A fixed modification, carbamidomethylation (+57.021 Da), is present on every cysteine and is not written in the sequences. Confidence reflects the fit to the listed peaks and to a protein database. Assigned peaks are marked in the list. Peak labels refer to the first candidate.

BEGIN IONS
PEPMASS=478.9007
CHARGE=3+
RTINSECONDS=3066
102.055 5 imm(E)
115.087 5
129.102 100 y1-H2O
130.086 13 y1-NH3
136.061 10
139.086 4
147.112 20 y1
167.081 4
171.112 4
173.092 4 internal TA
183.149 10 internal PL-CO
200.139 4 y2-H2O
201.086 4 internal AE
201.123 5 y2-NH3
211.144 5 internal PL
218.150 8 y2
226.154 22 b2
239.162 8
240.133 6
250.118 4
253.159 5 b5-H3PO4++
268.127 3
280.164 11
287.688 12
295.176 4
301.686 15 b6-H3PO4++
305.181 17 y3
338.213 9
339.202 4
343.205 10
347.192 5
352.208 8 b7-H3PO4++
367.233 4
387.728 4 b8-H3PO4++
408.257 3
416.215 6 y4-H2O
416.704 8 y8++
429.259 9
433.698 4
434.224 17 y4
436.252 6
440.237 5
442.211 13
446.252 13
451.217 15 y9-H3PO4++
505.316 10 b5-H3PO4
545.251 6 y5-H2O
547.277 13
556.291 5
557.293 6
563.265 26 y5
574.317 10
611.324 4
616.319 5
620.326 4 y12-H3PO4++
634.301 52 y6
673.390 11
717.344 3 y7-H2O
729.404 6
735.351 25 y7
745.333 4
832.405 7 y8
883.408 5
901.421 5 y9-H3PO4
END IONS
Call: PKPLS[Phospho]PTAEESAK, probability 0.99
Mass error: -0.0 ppm
Cleavages seen: 9 of 12
Specificity: one end was not made by the enzyme
Order not shown by the fragments: P1-K2, P3-S5

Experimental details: Species in the dataset: Macaca mulatta and Rattus norvegicus. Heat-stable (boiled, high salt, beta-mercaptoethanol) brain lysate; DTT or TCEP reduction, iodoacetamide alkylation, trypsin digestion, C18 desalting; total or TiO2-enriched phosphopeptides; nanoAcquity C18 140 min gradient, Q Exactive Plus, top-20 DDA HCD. The enzyme used for digestion was trypsin.